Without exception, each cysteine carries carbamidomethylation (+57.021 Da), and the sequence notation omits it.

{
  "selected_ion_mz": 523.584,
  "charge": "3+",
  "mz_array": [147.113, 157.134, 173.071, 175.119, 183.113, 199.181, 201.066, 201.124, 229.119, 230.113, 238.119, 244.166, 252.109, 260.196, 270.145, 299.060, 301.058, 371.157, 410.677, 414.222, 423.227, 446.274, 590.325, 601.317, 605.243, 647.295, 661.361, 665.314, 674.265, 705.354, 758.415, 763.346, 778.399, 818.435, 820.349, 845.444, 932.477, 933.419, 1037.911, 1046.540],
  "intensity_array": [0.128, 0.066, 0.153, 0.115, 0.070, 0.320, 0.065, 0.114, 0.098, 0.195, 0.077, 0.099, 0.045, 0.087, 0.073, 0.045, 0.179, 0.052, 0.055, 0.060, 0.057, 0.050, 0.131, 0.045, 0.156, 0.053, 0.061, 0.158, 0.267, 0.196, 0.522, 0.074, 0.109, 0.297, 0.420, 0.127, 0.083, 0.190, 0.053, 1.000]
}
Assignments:
y1	147.113
b2	252.109
y2	260.196
b3-H2O	371.157
y5-CH4SO	601.317
b5	605.243
y5	665.314
b6-H2O	674.265
y6	778.399
Leading candidate: HNHTDSVLM[+15.9949]EEIK - confident
Theoretical neutral mass: 1567.7301 Da
Cleavages seen: 6 of 12
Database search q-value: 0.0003
Protein: 26S proteasome non-ATPase regulatory subunit 1 (rpn-2, Q18115)
Residues: 322-334
Measured neutral mass: 1567.730 Da
Residues the ladder does not order: H1-N2, H3-D5, S6-V7, M9-E11

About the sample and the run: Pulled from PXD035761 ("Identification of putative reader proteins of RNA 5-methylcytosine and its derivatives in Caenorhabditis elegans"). Sample source (organism): Caenorhabditis elegans. The sample: material: whole worm lysate, RNA bait pulldown; time: gravid adult; medium: NGM plates with E. coli HB101. Peptides were produced with trypsin as the protease. Run on Q Exactive. Processing: isotope clusters collapsed and converted to charge 1; other peaks left as measured.